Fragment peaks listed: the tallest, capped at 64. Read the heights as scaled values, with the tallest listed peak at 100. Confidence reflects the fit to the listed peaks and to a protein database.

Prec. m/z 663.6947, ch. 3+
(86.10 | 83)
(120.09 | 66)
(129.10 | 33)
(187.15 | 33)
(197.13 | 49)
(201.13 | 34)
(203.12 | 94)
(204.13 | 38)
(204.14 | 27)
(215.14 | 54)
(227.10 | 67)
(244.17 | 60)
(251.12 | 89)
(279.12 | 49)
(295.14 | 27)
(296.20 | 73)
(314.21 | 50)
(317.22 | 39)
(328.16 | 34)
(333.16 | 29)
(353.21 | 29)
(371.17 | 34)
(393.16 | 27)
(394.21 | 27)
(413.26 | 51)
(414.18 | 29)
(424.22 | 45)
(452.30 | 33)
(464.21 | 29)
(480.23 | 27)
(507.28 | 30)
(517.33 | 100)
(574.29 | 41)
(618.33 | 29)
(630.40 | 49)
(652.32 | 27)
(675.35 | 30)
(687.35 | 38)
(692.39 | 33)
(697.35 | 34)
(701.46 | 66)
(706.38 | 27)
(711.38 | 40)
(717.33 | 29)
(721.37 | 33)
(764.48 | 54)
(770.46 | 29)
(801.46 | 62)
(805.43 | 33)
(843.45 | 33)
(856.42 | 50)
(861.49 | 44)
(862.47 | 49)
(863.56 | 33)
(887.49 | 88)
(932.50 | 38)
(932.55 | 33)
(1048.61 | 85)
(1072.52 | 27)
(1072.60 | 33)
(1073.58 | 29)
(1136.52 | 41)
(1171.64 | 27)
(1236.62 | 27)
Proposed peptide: ITVVGVGQVGM[Oxidation]AC[Carbamidomethyl]AISILGK
Posterior probability: 0.90
Monoisotopic mass: 1988.0799 Da
Error: -8.8 ppm
Intensity explained: 25%
Bond coverage: 7 of 19
Protein match: L-lactate dehydrogenase B chain (LDHB, P07195)
Protein positions: 24-43
Species: Homo sapiens
Neutral mass: 1988.062 Da
Fragment ions: 517.33 (y5), 86.10 (L/I immonium), 296.20 (b3-H2O), 701.46 (y7), 215.14 (b2), 314.21 (b3), 197.13 (b2-H2O), 861.49 (y8), 317.22 (y3), 187.15 (a2), 129.10 (y1-H2O), 452.30 (b5-H2O), 618.33 (y12^2)

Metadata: This one is from Homo sapiens. The sample: strain: 201B7 induced pluripotent stem cell line (passage 32); material: cell lysate tryptic digest. Digest: trypsin. Instrument | TripleTOF 5600.